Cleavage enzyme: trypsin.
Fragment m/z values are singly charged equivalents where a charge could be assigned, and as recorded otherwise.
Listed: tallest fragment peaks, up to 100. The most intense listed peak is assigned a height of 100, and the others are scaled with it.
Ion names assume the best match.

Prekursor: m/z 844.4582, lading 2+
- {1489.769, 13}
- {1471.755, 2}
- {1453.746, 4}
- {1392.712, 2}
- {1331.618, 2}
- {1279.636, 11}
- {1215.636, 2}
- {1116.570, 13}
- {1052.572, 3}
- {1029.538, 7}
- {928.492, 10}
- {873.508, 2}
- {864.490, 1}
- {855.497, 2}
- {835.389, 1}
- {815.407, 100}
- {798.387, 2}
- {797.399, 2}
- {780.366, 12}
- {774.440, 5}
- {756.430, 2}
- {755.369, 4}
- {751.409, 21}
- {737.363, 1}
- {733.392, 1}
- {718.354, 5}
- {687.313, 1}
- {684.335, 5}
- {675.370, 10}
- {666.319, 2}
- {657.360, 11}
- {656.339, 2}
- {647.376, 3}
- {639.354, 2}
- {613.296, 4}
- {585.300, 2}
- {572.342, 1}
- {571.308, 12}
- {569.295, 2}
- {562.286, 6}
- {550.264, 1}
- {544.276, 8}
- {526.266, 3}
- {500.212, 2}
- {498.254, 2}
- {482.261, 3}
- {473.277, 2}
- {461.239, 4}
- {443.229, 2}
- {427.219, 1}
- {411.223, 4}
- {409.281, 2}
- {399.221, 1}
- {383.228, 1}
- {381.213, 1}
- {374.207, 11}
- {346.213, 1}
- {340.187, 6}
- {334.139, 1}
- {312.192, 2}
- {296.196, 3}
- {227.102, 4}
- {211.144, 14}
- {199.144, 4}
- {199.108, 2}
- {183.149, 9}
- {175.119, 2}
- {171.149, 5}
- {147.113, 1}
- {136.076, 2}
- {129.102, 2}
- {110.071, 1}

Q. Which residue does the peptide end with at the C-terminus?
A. That is lysine (K).

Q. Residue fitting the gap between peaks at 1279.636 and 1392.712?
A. The step is 113.076; leucine or isoleucine (L/I) has residue mass 113.084 and matches it.

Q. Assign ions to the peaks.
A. [(147.113, "y1 +K"), (550.264, "y4 +M(+15.99)QQ"), (718.354, "y6 +PA"), (815.407, "y7 +P"), (928.492, "y8 +L"), (1029.538, "y9 +T"), (1116.570, "y10 +S"), (1279.636, "y11 +Y"), (1392.712, "y12 +L"), (1489.769, "y13 +P"), (199.144, "b2 +VV"), (296.196, "b3 +P"), (409.281, "b4 +L"), (572.342, "b5 +Y"), (873.508, "b8 +STL"), (129.102, "y1-H2O"), (751.409, "y7-CH4SO"), (798.387, "y7-NH3"), (864.490, "y8-CH4SO"), (1052.572, "y10-CH4SO"), (1215.636, "y11-CH4SO"), (1471.755, "y13-H2O"), (855.497, "b8-H2O"), (171.149, "a2"), (183.149, "internal PL-CO"), (211.144, "internal PL"), (312.192, "internal TLP"), (374.207, "internal PLY"), (399.221, "internal STLP"), (461.239, "internal PLYS"), (473.277, "internal VPLY"), (562.286, "internal PLYST"), (675.370, "internal PLYSTL"), (136.076, "imm(Y)")]

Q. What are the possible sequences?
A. VVPLYSTLPPAM(+15.99)QQK
Est. probability: 99%

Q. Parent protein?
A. RNA helicase (LOC104224708, A0A1U7W7U4, Nicotiana sylvestris), residues 308 to 322; the same sequence is also encoded elsewhere (other genes: 1).

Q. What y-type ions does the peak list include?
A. y1, y4, y6, y7, y8, y9, y10, y11, y12 and y13.

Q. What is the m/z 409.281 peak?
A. m/z 409.281 corresponds to b4, i.e. the first 4 residues (VVPL), charge 1+.